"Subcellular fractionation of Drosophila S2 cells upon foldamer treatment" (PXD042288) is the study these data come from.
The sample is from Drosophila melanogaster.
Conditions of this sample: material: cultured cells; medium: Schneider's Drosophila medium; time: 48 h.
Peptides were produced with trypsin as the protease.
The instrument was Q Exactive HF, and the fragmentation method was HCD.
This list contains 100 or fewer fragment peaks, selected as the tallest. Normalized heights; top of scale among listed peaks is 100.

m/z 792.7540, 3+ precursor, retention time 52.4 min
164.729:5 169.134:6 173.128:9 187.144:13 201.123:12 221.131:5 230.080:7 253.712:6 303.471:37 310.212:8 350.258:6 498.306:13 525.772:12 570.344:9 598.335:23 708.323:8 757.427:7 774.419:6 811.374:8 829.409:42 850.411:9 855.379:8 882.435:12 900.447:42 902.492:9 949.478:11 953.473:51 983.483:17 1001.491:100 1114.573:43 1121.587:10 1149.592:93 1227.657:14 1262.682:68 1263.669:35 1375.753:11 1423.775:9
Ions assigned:
* 498.306 = y4
* 829.409 = y7 +SED
* 900.447 = y8 +A
* 1001.491 = y9 +T
* 1114.573 = y10 +I
* 1227.657 = y11 +L
* 1423.775 = y13 +PV
* 201.123 = b2 +SL
* 598.335 = b5 +IFH
* 953.473 = b8 +PEE
* 525.772 = b9(2+) +P
* 1149.592 = b10 +V
* 1262.682 = b11 +L
* 1375.753 = b12 +I
* 774.419 = b14(2+) +TA
* 882.435 = y8-H2O
* 983.483 = y9-H2O
* 949.478 = y17-H2O(2+)
* 173.128 = a2
* 570.344 = a5
* 310.212 = int. PVL
Sequence: SLIFHPEEPVLITASEDHTLK
Assignment confidence: 99%
Intensity explained: 77% | Bonds covered: 10 of 20 | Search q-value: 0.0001 | Species: Drosophila melanogaster | Observed mass: 2375.240 Da